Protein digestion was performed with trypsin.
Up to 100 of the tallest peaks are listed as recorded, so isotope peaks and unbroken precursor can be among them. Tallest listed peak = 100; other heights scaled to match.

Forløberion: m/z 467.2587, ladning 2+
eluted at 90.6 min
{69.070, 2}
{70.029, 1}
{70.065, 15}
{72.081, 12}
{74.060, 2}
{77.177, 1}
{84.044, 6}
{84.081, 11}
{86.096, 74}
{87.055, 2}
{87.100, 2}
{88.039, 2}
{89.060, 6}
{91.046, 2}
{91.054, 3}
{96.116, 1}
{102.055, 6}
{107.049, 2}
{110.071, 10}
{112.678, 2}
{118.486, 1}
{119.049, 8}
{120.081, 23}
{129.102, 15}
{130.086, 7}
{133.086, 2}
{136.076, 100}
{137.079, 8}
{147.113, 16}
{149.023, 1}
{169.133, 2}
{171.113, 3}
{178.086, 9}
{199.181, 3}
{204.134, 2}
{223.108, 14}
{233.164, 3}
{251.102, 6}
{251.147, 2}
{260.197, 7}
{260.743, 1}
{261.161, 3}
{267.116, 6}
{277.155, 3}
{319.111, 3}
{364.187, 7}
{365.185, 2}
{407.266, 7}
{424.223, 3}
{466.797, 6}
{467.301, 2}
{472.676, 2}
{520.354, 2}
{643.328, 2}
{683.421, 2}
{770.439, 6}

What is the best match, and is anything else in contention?
YSYLFLK
ID confidence: confident, 99%

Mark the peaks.
84.081 imm(K-NH3); 86.096 imm(L/I); 87.100 imm(L/I) M+1; 120.081 imm(F); 129.102 y1-H2O; 130.086 y1-NH3; 136.076 imm(Y); 137.079 imm(Y) M+1; 147.113 y1; 223.108 a2; 233.164 int. LF-CO; 251.102 b2; 260.197 y2; 261.161 int. LF; 277.155 int. YL; 364.187 int. SYL; 407.266 y3; 424.223 int. YLF; 520.354 y4; 683.421 y5; 770.439 y6

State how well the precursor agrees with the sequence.
The calculated m/z equals 467.2577; accordingly, the error equals +2.2 ppm.

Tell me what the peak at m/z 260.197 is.
m/z 260.197, ion y2, the last 2 residues (LK), charge 1+.

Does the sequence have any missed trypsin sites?
Missed sites: 0.

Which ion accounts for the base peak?
The peak at m/z 136.076 comes from imm(Y), that is, the immonium ion of tyrosine.